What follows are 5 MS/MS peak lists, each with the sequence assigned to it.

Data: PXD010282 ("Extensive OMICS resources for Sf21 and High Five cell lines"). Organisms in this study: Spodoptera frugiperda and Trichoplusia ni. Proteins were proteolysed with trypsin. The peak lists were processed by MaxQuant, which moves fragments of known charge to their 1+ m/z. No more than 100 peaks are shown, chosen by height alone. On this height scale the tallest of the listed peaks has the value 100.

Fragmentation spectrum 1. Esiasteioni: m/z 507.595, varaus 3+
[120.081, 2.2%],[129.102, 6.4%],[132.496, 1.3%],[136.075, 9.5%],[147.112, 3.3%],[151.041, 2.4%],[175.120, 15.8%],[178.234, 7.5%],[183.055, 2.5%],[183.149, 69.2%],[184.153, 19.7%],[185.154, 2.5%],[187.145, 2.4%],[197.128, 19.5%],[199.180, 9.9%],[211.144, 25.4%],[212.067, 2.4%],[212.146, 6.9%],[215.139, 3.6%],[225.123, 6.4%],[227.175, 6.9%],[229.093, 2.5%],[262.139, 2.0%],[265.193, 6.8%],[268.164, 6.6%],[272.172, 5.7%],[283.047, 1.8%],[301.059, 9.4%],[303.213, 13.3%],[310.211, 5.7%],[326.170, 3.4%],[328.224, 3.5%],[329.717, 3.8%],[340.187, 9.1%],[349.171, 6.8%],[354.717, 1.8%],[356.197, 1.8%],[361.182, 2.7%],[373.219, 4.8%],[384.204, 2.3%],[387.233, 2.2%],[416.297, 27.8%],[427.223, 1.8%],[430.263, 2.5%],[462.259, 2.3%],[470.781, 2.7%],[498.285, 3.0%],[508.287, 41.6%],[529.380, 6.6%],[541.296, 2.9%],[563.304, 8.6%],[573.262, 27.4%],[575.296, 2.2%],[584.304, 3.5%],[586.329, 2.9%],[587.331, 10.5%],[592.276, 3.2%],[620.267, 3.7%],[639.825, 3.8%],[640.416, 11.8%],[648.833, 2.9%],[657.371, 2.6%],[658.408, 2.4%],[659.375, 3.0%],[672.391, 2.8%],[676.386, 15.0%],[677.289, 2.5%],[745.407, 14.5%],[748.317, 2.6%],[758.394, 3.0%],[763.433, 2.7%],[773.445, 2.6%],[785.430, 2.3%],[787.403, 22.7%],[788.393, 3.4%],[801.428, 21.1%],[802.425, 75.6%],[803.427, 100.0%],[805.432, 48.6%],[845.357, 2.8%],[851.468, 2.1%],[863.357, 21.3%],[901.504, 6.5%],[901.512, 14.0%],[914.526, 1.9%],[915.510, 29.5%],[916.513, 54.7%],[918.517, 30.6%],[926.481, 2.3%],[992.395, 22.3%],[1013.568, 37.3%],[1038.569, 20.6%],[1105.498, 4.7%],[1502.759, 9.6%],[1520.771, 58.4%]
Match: [-17.0265]-QLEEHGADELLKR
Confidence: 0.99
Formula: C65H105N19O23
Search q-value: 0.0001
Neutral mass: 1519.763 Da
Explained peaks: 175.120 (y1+), 303.213 (y2+), 416.297 (y3+), 529.380 (y4+), 265.193 (y4++), 329.717 (y5++), 773.445 (y6+), 387.233 (y6++), 901.512 (y8+), 1038.569 (y9+), 584.304 (y10++), 648.833 (y11++), 225.123 (b2+), 620.267 (b5+), 677.289 (b6+), 748.317 (b7+), 863.357 (b8+), 992.395 (b9+), 1105.498 (b10+), 640.416 (y5-H2O+), 575.296 (y10-H2O++), 639.825 (y11-H2O++), 845.357 (b8-H2O+), 197.128 (a2+), 326.170 (a3+), 592.276 (a5+), 1520.771 (p+)

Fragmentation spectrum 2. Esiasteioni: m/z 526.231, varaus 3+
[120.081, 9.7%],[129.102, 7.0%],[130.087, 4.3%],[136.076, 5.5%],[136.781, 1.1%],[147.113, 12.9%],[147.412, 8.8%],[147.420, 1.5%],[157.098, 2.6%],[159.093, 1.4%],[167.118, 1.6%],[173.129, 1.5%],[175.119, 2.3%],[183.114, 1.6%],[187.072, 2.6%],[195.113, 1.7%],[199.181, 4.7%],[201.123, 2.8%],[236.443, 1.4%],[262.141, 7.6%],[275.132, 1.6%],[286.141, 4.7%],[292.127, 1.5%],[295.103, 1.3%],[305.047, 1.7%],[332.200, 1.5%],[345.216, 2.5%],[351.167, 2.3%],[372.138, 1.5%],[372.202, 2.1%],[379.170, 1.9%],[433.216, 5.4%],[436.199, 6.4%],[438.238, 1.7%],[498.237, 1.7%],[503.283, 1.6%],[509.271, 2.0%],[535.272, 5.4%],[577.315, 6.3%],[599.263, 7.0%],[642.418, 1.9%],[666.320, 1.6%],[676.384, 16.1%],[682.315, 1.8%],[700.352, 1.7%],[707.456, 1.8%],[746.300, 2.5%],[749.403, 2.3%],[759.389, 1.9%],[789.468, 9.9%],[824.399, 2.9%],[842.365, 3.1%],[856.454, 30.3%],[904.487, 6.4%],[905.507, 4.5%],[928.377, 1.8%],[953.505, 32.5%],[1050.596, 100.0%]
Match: VGEVTVDMM[+15.9949]YGGM[+15.9949]R
Confidence: 0.85
Formula: C64H105N17O23S3
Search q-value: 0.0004
Neutral mass: 1575.671 Da
Explained peaks: 175.119 (y1+), 436.199 (y4+), 599.263 (y5+), 746.300 (y6+), 157.098 (b2+), 286.141 (b3+), 700.352 (b7+), 372.202 (y4-CH4SO+), 129.102 (a2+), 136.076 (imm(Y))

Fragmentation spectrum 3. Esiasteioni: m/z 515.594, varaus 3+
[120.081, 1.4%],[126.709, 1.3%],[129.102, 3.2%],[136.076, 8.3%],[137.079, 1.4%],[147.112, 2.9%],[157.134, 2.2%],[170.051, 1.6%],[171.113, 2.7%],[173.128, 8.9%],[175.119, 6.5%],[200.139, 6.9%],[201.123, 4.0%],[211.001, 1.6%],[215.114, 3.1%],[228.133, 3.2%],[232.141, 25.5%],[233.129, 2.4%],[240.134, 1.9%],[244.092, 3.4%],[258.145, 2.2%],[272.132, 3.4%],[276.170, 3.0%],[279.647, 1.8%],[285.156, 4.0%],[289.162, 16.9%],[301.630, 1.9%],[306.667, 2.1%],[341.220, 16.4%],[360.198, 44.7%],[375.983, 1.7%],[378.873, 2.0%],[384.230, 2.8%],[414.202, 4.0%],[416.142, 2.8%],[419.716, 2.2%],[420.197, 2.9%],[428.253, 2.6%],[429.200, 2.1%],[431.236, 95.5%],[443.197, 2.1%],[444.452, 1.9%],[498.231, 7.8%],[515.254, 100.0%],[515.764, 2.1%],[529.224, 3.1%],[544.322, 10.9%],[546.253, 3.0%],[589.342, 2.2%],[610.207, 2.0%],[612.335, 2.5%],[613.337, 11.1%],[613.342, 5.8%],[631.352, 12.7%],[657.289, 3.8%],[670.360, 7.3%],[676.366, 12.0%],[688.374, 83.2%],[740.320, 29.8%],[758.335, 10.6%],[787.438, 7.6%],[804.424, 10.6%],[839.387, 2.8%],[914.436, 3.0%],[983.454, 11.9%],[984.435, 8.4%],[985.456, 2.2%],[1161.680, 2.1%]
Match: IGNEDQTVGSIAAGGR
Confidence: 0.99
Formula: C62H105N21O25
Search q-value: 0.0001
From protein: histidine--tRNA ligase (LOC113508450, A0A7E5X2A1)
Residues: 438-453
Protein's organism: Trichoplusia ni
Neutral mass: 1543.760 Da
Explained peaks: 175.119 (y1+), 232.141 (y2+), 289.162 (y3+), 360.198 (y4+), 431.236 (y5+), 544.322 (y6+), 631.352 (y7+), 688.374 (y8+), 787.438 (y9+), 171.113 (b2+), 285.156 (b3+), 414.202 (b4+), 529.224 (b5+), 657.289 (b6+), 758.335 (b7+), 215.114 (y2-NH3+), 272.132 (y3-NH3+), 613.342 (y7-H2O+), 670.360 (y8-H2O+), 740.320 (b7-H2O+), 839.387 (b8-H2O+), 983.454 (b10-H2O+), 984.435 (b10-NH3+), 173.128 (TV-CO internal), 201.123 (TV internal), 240.134 (TVG-H2O internal), 244.092 (NE internal), 258.145 (TVG internal), 416.142 (GNED internal)

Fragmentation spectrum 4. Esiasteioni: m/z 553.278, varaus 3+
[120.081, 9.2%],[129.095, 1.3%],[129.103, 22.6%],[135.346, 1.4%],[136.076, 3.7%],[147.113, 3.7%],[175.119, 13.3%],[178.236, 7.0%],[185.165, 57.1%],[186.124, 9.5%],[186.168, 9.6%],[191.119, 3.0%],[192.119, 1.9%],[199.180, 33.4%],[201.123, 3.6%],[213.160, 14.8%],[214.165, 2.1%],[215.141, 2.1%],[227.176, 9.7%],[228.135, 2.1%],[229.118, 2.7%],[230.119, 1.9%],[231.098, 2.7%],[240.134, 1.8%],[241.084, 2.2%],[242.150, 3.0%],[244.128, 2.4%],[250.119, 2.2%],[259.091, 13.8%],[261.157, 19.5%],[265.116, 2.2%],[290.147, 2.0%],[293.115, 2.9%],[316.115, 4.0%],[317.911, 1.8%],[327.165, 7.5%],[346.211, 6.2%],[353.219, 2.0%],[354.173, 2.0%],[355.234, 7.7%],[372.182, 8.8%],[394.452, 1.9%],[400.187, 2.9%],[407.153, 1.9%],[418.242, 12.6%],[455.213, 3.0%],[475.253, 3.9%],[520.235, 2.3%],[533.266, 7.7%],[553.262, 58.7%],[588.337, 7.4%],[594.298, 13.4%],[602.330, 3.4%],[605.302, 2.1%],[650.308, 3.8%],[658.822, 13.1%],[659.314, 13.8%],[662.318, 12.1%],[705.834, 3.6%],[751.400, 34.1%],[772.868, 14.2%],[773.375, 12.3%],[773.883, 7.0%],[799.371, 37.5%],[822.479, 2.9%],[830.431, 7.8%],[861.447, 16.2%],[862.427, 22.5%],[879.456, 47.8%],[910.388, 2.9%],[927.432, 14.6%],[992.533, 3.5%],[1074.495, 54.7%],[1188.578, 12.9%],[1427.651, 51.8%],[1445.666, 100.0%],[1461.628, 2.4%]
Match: LVEEIFQHEDKDR
Confidence: 0.99
Formula: C72H112N20O25
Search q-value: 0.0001
From protein: peptidylprolyl isomerase (LOC113506142, A0A7E5WX97)
Residues: 155-167
Protein's organism: Trichoplusia ni
Neutral mass: 1656.812 Da
Explained peaks: 175.119 (y1+), 290.147 (y2+), 418.242 (y3+), 533.266 (y4+), 662.318 (y5+), 799.371 (y6+), 400.187 (y6++), 927.432 (y7+), 1074.495 (y8+), 594.298 (y9++), 658.822 (y10++), 1445.666 (y11+), 772.868 (y12++), 213.160 (b2+), 910.388 (y7-NH3+), 455.213 (y7-H2O++), 650.308 (y10-NH3++), 1427.651 (y11-H2O+), 185.165 (a2+), 201.123 (VE-CO internal), 229.118 (VE internal), 231.098 (EE-CO internal), 241.084 (EE-H2O internal), 244.128 (DK internal), 259.091 (EE internal), 120.081 (imm(F)), 186.168 (a2+ isotope), 214.165 (b2+ isotope), 773.375 (y12++ isotope), 773.883 (y12++ 2nd isotope)

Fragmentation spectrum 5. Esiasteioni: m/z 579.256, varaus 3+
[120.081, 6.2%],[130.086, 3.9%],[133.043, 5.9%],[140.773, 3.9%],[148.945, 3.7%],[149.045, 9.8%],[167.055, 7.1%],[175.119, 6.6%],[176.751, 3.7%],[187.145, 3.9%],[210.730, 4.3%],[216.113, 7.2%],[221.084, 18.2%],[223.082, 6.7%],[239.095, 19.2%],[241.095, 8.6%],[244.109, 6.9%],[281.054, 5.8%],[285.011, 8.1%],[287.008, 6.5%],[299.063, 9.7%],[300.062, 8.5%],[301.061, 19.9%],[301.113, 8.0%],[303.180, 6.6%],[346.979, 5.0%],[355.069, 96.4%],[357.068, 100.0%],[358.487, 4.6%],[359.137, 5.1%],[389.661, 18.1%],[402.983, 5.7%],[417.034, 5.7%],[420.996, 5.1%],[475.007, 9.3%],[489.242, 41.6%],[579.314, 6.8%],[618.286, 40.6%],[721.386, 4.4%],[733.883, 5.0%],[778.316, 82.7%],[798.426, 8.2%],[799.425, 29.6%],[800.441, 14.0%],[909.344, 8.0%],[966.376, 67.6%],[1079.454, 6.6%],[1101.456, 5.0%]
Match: GWDQGLIGMC[+57.0215]EGEQR
Confidence: 0.99
Formula: C71H110N22O25S2
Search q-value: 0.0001
Neutral mass: 1734.746 Da
Explained peaks: 175.119 (y1+), 303.180 (y2+), 489.242 (y4+), 618.286 (y5+), 778.316 (y6+), 389.661 (y6++), 909.344 (y7+), 966.376 (y8+), 1079.454 (y9+), 244.109 (b2+), 359.137 (b3+), 1101.456 (b10-NH3+), 216.113 (a2+), 301.113 (DQG internal), 133.043 (imm(C(cam)))